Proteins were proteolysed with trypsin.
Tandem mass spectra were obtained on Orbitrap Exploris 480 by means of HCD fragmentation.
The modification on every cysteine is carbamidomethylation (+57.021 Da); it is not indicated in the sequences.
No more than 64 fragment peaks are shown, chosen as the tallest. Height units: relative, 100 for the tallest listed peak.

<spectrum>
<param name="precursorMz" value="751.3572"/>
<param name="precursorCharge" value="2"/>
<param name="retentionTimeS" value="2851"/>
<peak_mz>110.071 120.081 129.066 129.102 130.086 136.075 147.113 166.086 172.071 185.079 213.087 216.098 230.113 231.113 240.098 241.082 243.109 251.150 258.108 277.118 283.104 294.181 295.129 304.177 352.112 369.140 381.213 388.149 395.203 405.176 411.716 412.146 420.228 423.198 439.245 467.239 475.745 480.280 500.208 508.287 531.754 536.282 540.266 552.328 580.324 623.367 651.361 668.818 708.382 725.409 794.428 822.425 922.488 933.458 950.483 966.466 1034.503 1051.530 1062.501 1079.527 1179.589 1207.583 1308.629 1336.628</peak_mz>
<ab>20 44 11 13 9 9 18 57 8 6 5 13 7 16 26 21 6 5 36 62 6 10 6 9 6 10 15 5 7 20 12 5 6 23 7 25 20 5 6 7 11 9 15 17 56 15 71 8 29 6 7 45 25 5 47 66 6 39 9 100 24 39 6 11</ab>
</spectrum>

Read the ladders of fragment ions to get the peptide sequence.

Precursor: m/z 751.3572; charge: 2+; neutral mass: 1500.700 Da.

Series: b; read from: N-terminus; start: a proton (1.007):
b2 304.177: +303.170 = a gap consistent with F + R
b3 467.239: +163.062 = Y
b4 580.324: +113.085 = L/I
b5 651.361: +71.037 = A
b6 708.382: +57.021 = G
b7 822.425: +114.043 = N
b8 950.483: +128.058 = Q
b9 1079.527: +129.044 = E
b10 1207.583: +128.056 = Q
b11 1336.628: +129.045 = E
Interval from the last b ion to the full peptide (MH+ less H2O): 147.07 = F

These singly charged ions give only part of the sequence: [303.170]YLAGNQEQEF. L is written for L/I.

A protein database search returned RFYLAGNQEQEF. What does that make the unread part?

303.170 = RF (calculated 303.170)
Total: 1500.700 Da calculated, 1500.700 Da from the precursor.

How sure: 99%
Assignments:
mz,ion
166.086,y1
295.129,y2
304.177,b2
467.239,b3
580.324,b4
651.361,b5
708.382,b6
822.425,b7
411.716,b7²⁺
950.483,b8
475.745,b8²⁺
1079.527,b9
540.266,b9²⁺
1207.583,b10
1336.628,b11
668.818,b11²⁺
277.118,y2-H2O
405.176,y3-H2O
933.458,b8-NH3
1062.501,b9-NH3
531.754,b9-NH3²⁺
439.245,a3
552.328,a4
623.367,a5
794.428,a7
922.488,a8
1051.530,a9
1179.589,a10
1308.629,a11
129.066,internal-AG
172.071,internal-GN
230.113,internal-QE-CO
240.098,internal-QE-H2O
243.109,internal-NQ
258.108,internal-QE
500.208,internal-NQEQ
120.081,imm(F)
136.075,imm(Y)